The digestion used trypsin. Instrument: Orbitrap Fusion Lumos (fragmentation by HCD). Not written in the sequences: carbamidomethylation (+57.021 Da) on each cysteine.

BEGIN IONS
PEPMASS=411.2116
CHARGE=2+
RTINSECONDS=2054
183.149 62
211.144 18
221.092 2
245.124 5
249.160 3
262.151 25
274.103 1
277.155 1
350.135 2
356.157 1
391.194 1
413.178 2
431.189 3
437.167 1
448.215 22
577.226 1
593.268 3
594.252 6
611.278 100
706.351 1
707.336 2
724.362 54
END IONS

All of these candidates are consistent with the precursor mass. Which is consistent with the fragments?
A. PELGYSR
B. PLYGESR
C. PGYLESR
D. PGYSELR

It is B, PLYGESR.

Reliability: confident, 99%
Assigned peaks:
611.278,y5
183.149,a2
724.362,y6
262.151,y2
448.215,y4
211.144,b2
594.252,y5-NH3
245.124,y2-NH3
431.189,y4-NH3
593.268,y5-H2O
249.160,int. LY-CO
221.092,int. YG
350.135,int. YGE
707.336,y6-NH3
391.194,y3
706.351,y6-H2O
277.155,int. LY
437.167,int. YGES
274.103,int. GES